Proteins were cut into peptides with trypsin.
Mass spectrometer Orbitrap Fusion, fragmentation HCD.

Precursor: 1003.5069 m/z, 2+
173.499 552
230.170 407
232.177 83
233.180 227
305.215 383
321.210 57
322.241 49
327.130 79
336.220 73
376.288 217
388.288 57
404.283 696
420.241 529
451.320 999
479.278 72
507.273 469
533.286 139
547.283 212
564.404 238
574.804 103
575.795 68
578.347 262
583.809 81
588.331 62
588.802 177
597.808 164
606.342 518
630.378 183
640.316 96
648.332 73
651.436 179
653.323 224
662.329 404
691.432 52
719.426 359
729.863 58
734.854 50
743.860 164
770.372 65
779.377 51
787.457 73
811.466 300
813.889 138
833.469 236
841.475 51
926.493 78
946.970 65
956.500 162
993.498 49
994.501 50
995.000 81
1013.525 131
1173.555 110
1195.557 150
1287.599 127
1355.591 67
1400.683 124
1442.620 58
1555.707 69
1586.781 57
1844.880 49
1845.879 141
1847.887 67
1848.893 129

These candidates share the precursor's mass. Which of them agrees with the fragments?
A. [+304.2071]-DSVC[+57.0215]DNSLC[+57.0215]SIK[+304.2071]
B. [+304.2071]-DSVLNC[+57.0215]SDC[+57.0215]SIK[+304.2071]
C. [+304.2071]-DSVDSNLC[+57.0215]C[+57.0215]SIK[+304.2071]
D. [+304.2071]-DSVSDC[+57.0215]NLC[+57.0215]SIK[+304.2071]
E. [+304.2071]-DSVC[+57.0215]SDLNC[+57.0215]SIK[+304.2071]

Option B, [+304.2071]-DSVLNC[+57.0215]SDC[+57.0215]SIK[+304.2071].

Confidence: 0.99
Peak identities:
* 305.215 = tag ion
* 420.241 = b1
* 451.320 = y1
* 479.278 = a2
* 507.273 = b2
* 564.404 = y2
* 578.347 = a3
* 588.331 = b3-H2O
* 606.342 = b3
* 651.436 = y3
* 691.432 = a4
* 719.426 = b4
* 811.466 = y4
* 833.469 = b5
* 926.493 = y5
* 993.498 = b6
* 994.501 = precursor-H2O++
* 995.000 = precursor-NH3++
* 1013.525 = y6
* 1173.555 = y7
* 1195.557 = b8
* 1287.599 = y8
* 1355.591 = b9
* 1400.683 = y9
* 1442.620 = b10
* 1555.707 = b11
* 1586.781 = y11